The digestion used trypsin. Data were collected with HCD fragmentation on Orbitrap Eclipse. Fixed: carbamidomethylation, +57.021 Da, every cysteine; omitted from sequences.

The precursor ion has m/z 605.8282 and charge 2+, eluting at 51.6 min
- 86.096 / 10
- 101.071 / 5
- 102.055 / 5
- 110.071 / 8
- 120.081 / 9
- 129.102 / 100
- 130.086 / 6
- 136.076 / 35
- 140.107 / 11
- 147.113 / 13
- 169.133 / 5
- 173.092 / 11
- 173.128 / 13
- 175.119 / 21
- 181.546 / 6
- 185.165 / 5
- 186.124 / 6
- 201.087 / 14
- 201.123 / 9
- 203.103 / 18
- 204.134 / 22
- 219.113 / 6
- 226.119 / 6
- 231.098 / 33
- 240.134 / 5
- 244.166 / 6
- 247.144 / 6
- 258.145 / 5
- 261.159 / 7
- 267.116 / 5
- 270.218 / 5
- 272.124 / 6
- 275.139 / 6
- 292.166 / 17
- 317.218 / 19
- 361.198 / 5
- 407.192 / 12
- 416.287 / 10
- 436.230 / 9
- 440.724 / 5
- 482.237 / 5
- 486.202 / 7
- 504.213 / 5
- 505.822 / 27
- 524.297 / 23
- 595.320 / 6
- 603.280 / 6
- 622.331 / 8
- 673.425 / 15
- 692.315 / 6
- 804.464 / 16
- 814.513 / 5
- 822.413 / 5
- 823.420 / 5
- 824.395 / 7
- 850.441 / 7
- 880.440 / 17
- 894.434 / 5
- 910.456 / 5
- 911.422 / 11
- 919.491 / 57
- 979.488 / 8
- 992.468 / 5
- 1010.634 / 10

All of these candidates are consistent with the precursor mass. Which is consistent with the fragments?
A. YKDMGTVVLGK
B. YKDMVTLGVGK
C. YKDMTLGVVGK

A = YKDMGTVVLGK.

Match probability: 99%
Peak annotations:
mz,ion
86.096,imm L/I
129.102,y1-H2O
130.086,y1-NH3
136.076,imm Y
147.113,y1
186.124,y2-H2O
204.134,y2
240.134,int(GTV-H2O)
258.145,int(GTV)
275.139,b2-NH3
292.166,b2
317.218,y3
407.192,b3
416.287,y4
524.297,y10(2+)
673.425,y7
804.464,y8
894.434,b8
919.491,y9